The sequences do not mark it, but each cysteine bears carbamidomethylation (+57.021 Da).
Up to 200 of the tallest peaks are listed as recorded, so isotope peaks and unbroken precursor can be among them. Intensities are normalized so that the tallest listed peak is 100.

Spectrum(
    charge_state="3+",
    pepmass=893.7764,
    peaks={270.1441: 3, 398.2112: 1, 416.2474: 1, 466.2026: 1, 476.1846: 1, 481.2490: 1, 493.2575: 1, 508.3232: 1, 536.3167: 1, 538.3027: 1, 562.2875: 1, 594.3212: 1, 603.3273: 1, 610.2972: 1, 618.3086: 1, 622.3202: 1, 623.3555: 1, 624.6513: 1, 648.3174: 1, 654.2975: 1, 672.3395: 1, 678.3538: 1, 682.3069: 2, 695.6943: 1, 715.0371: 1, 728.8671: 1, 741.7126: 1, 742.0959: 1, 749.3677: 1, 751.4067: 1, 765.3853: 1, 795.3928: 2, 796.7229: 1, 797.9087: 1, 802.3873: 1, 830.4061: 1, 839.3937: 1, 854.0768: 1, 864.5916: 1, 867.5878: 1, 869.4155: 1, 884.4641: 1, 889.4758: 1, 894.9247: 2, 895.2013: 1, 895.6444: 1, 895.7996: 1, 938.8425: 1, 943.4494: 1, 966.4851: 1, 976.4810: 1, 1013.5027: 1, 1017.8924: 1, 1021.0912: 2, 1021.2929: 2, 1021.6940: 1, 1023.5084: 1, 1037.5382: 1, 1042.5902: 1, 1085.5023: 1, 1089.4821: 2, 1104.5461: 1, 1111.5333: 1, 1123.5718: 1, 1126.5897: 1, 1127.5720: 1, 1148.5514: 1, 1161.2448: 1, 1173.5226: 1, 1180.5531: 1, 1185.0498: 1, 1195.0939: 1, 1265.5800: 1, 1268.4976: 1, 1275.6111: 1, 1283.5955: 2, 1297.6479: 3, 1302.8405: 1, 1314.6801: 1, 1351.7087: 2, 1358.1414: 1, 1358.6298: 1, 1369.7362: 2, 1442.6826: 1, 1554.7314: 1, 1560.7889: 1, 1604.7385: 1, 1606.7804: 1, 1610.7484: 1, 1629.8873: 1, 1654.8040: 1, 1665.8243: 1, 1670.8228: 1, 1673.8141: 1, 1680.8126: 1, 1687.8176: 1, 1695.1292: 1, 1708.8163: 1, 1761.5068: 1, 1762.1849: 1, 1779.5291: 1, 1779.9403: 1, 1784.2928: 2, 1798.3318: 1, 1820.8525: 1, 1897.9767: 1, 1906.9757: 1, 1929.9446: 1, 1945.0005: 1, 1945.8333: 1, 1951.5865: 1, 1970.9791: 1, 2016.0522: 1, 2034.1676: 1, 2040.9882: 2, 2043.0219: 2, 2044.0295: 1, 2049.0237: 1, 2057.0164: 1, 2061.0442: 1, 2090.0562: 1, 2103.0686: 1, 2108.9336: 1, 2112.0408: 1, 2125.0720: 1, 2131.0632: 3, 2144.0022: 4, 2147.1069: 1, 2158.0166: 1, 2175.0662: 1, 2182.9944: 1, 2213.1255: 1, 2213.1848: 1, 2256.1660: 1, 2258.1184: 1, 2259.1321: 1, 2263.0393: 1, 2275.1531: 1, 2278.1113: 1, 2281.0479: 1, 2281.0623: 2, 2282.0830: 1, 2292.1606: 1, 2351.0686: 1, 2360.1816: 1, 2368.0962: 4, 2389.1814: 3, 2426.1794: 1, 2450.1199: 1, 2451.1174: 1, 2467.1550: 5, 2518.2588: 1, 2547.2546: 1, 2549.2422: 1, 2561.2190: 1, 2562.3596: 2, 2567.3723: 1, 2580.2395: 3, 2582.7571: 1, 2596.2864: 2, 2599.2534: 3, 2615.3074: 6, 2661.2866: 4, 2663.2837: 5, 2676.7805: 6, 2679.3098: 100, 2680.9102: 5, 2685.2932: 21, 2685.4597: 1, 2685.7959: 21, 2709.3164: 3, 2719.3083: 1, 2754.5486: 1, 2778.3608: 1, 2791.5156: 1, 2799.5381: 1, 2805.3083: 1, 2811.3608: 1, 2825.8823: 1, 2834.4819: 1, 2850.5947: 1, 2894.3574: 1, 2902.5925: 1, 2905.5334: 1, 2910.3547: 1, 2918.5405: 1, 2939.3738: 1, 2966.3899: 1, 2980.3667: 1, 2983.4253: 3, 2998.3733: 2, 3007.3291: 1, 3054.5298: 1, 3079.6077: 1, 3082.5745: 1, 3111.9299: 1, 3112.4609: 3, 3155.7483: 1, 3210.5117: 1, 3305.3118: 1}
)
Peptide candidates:
- VLVSHSQDFLNGVCTNIIHM[+15.9949]HNK (prob. 0.85)
Mods: oxidation on M20 | Chemical formula: C115H183N35O35S2 | Monoisotopic mass: 2678.3057 Da | Intensity explained: 39% | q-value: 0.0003 | Protein match: ATP-binding cassette sub-family F member 2 (Abcf2, Q99LE6) | Position in protein: 284-306
Fragment annotation:
* 398.21 = y3
* 682.31 = y5
* 795.39 = y6
* 1123.57 = y9
* 562.29 = y9(2+)
* 1283.60 = y10
* 2144.00 = y18
* 2281.06 = y19
* 2368.10 = y20
* 2467.16 = y21
* 2580.24 = y22
* 536.32 = b5
* 623.36 = b6
* 751.41 = b7
* 1013.50 = b9
* 1126.59 = b10
* 1297.65 = b12
* 481.25 = y4-CH4SO
* 618.31 = y5-CH4SO
* 1265.58 = y10-H2O
* 2263.04 = y19-H2O
* 2351.07 = y20-NH3
* 2450.12 = y21-NH3
* 508.32 = a5
* 2679.31 = precursor
* 2282.08 = y19 isotope
* 2451.12 = y21-NH3 isotope

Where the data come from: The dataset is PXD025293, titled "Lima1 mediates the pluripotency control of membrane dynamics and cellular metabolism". Sampled organism(s): Mus musculus. Sample conditions: treatment: proximity-dependent biotinylation of Lima1 interactors; extract: anti-biotin antibody enrichment of biotinylated peptides. Cleaved with trypsin. The instrument was timsTOF Pro. Multiply charged fragments may be listed at their singly charged m/z, since the data were charge-deconvoluted.